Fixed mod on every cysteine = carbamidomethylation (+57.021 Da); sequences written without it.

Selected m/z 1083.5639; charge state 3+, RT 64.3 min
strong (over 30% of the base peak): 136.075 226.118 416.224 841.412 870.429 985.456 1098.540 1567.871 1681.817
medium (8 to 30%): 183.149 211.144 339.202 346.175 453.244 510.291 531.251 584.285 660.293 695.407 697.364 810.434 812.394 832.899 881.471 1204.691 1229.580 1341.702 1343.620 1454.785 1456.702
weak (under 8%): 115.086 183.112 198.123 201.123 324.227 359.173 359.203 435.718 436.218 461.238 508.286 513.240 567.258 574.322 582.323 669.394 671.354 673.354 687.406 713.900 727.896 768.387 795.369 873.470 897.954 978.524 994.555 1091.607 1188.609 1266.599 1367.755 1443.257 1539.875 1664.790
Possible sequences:
#1 VTYPIIADPNKEIIPQLNMIDPIEN[Deamidated]GPSR 99%
Monoisotopic mass: 3247.6799 Da; Precursor mass error: -3.1 ppm; Explained intensity: 87%; Observed mass: 3247.670 Da
Fragment assignments: 136.075 -> immonium Y | 183.112 -> b2-H2O | 183.149 -> PI-CO internal | 198.123 -> PQ-CO internal | 201.123 -> b2 | 211.144 -> PI internal | 226.118 -> PQ internal | 324.227 -> PII internal | 339.202 -> IPQ internal | 346.175 -> b3-H2O | 359.173 -> LNM internal | 359.203 -> y3 | 416.224 -> y4 | 435.718 -> y8++ | 453.244 -> PQLN internal | 461.238 -> b4 | 510.291 -> PIIAD internal | 513.240 -> y5-H2O | 531.251 -> y5 | 574.322 -> b5 | 582.323 -> PNKEI internal | 584.285 -> PQLNM internal | 660.293 -> y6 | 669.394 -> b6-H2O | 671.354 -> b12++ | 687.406 -> b6 | 695.407 -> PNKEII internal | 697.364 -> PQLNMI internal | 727.896 -> b13++ | 832.899 -> y15-NH3++ | 841.412 -> y15++ | 870.429 -> y8 | 873.470 -> b8 | 897.954 -> y16++ | 985.456 -> y9 | 1098.540 -> y10 | 1188.609 -> y21++ | 1229.580 -> y11 | 1341.702 -> b12 | 1343.620 -> y12 | 1443.257 -> y26++ | 1454.785 -> b13 | 1456.702 -> y13 | 1539.875 -> a14 | 1567.871 -> b14 | 1664.790 -> y15-NH3 | 1681.817 -> y15

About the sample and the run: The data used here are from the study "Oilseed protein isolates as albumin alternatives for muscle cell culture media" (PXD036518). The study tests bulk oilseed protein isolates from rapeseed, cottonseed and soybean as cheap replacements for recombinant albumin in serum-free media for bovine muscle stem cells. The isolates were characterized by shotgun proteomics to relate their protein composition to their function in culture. Recorded for this sample: organism: Brassica napus; material: rapeseed protein isolate; extract: alkaline extraction, acid precipitation, soluble at pH 7.2, ultrafiltration 3 kDa. Protease for the digest: trypsin. Acquisition: HCD on Orbitrap Exploris 480.